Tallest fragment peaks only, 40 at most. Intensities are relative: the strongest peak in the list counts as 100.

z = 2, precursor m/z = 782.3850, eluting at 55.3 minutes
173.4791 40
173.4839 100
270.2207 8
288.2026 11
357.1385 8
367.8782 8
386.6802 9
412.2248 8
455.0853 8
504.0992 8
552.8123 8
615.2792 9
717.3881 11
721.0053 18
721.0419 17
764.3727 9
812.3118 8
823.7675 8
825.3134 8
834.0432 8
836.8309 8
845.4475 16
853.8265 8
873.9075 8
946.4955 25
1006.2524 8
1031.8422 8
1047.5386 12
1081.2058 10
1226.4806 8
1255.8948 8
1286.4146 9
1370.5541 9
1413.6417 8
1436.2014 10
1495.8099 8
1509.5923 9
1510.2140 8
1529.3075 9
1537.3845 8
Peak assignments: y2 +IR 288.2026; y7 717.3881; y9 +GA 845.4475; y10 +T 946.4955; y11 +T 1047.5386
Peptide matches: {"SGVSDATTGAGAVSDIR": "90%"}
PTMs: none | Monoisotopic mass: 1562.7536 Da | Intensity explained: 15% | Cleavages seen: 5 of 16

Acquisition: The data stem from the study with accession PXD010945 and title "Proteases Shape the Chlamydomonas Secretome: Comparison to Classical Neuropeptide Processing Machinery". Source species: Chlamydomonas reinhardtii. Conditions of this sample: material: soluble secretome of mating gametes; extract: SDS-PAGE gel slice, tryptic digest. Peptides were generated by digestion with trypsin. The measurements used Orbitrap Fusion as the mass spectrometer and HCD for fragmentation.